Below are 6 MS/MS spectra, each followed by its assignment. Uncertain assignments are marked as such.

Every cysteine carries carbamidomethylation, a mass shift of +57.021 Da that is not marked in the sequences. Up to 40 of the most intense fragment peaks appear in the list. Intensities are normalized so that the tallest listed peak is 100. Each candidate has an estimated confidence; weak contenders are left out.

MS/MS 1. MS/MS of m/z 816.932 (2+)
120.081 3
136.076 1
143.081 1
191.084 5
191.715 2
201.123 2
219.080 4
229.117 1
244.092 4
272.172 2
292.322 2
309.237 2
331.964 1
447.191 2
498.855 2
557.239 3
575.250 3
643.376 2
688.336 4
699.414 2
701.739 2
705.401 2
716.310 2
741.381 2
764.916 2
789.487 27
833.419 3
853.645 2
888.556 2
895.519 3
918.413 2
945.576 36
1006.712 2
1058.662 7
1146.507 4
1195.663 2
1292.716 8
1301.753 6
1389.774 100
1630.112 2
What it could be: unidentified

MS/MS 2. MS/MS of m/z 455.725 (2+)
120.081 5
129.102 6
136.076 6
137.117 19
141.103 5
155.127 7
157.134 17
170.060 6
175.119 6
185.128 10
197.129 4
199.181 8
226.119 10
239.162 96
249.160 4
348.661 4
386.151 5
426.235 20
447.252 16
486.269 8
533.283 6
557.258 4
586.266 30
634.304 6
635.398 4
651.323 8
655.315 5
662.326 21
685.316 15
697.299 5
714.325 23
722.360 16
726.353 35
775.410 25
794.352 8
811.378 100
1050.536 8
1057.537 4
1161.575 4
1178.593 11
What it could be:
1. VPQCPSGR[Label:13C(6)15N(4)], probability 0.99
Share of listed intensity explained: 35% | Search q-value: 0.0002 | Species: Homo sapiens | Residues whose order the peaks leave open: P5-G7
What each peak is:
- 185.128: y1
- 197.129: b2
- 348.661: y6-H2O²⁺
- 386.151: internal PQC
- 426.235: y4
- 586.266: y5
- 697.299: y6-NH3
- 714.325: y6
- 794.352: y7-NH3
- 811.378: y7

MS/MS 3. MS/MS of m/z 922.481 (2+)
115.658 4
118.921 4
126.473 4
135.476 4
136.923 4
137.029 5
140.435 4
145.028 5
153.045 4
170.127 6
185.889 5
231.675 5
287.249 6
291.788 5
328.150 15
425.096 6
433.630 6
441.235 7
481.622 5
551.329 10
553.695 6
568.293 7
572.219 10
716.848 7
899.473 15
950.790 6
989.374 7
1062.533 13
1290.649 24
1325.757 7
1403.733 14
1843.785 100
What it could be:
1. TPEIIDLYSNFPIGEK[Label:13C(6)15N(2)], probability 0.90
Share of listed intensity explained: 30% | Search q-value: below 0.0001 | Species: Homo sapiens | Residues whose order the peaks leave open: T1-E3, D6-L7, S9-F11, P12-K16
What each peak is:
- 328.150: b3
- 441.235: b4
- 551.329: y5
- 899.473: y8
- 1062.533: y9
- 1290.649: y11
- 1403.733: y12

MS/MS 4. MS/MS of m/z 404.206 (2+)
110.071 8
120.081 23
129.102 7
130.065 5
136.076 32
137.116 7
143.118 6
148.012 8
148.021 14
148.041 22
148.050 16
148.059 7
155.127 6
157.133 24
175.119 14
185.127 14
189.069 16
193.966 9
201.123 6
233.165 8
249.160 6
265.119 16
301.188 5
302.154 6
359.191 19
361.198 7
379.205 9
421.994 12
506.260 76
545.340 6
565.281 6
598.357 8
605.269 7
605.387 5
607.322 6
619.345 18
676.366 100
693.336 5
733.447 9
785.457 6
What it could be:
1. MGIFSSR[Label:13C(6)15N(4)], probability 0.99
Share of listed intensity explained: 47% | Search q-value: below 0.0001 | Species: Homo sapiens | Residues whose order the peaks leave open: none
What each peak is:
- 120.081: immonium F
- 185.127: y1
- 189.069: b2
- 302.154: b3
- 359.191: y3
- 506.260: y4
- 619.345: y5
- 676.366: y6

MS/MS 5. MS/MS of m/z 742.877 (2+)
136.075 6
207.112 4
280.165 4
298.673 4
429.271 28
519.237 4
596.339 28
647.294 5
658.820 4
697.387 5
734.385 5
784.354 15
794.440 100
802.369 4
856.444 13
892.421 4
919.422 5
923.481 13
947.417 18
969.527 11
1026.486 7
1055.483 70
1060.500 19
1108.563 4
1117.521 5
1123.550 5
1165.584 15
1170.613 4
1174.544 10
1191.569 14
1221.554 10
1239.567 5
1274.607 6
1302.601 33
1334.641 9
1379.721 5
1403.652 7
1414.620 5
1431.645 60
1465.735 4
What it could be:
1. AGQCVIGLQMGTNK[Label:13C(6)15N(2)], probability 0.60
2. other, probability 0.40
What each peak is:
- 856.444: y8
- 969.527: y9

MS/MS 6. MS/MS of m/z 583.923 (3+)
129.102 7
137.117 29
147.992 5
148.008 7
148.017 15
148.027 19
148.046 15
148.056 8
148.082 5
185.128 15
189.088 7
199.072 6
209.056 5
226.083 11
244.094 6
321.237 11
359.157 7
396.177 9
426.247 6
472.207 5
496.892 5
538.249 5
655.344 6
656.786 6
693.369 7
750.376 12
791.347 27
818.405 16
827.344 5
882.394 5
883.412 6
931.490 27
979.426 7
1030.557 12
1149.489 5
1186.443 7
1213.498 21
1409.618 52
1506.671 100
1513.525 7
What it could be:
1. ENPPVEDSSDEDDK[Label:13C(6)15N(2)]R[Label:13C(6)15N(4)], probability 0.99
Share of listed intensity explained: 44% | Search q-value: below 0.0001 | Species: Homo sapiens | Residues whose order the peaks leave open: E1-N2, E6-S8, S9-D13
What each peak is:
- 185.128: y1
- 226.083: b2-H2O
- 244.094: b2
- 321.237: y2
- 538.249: internal PPVED
- 656.786: y11²⁺
- 882.394: y7
- 1213.498: y10
- 1409.618: y12
- 1506.671: y13

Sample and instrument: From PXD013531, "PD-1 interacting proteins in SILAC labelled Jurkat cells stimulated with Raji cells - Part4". The sample was prepared from Homo sapiens. The study identifies proteins that interact with PD-1 in Jurkat T cells expressing Twin-Strep-tagged PD-1 after contact with SILAC heavy-labelled Raji B cells, expressing or lacking PD-L1, that present the superantigen SEE. Cells were analysed before stimulation and after 2 min of stimulation, in three independent replicates. Protease used: trypsin. Source instrument: Orbitrap Fusion Lumos. Note that fragments of known charge are reported as if singly charged.